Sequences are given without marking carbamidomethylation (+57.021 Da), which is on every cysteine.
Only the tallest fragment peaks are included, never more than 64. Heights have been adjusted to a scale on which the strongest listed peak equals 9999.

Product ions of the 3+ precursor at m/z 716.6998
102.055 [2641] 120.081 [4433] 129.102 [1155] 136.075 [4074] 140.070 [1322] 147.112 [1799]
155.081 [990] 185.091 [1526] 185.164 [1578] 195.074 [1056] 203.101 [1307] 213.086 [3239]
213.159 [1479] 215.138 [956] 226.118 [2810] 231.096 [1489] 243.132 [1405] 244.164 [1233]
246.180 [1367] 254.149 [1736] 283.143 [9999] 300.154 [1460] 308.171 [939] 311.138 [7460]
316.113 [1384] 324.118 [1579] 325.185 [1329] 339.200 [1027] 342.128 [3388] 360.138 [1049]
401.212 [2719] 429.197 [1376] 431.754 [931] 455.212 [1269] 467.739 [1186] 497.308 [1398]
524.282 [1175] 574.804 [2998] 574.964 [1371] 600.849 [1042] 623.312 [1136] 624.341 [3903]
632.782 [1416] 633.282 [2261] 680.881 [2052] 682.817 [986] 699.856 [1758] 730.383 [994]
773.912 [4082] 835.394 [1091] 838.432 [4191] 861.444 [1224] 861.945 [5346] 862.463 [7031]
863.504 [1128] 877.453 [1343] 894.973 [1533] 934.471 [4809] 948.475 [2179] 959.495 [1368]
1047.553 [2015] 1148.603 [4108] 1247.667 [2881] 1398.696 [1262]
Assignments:
- y3 +PER, 401.212
- y6 +NSK, 730.383
- y7 +F, 877.453
- y8 +G, 934.471
- y8++, 467.739
- y9 +L, 1047.553
- y9++, 524.282
- y10 +T, 1148.603
- y10++, 574.804
- y11 +V, 1247.667
- y11++, 624.341
- y12++ +I, 680.881
- y14++ +DA, 773.912
- y15++ +E, 838.432
- y16++ +L, 894.973
- y17++ +E, 959.495
- b2 +ET, 231.096
- b3 +E, 360.138
- b2-H2O, 213.086
- b3-H2O, 342.128
- b4-H2O, 455.212
- a1, 102.055
- a2, 203.101
- IV-CO internal, 185.164
- IV internal, 213.159
- TL internal, 215.138
- EL internal, 243.132
- DAI internal, 300.154
- EDA internal, 316.113
- LEDA internal, 429.197
- imm F, 120.081
Rank 1: ETELEDAIVTLGFNSKPER [99%]
Chemical formula: C93H150N24O34; Calculated mass: 2147.0746 Da; Matched intensity: 49%; Cleavages seen: 12 of 18; Protein: Inositol-1-monophosphatase (AXG93_960s1130, A0A176VF29); Protein's organism: Marchantia polymorpha; Measured neutral mass: 2147.078 Da

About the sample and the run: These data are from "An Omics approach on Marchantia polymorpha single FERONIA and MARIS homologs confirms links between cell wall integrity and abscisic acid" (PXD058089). Taxon: Marchantia polymorpha. The sample: run type: fraction series; material: thallus with rhizoids; pooled conditions: Tak-1, Tak-2, Mpfer-1, Mpmri-1; extract: strong cation exchange fractionation; fraction: SCX fraction 8. Protein cleavage by trypsin. How were the spectra acquired? On Q Exactive Plus, using HCD.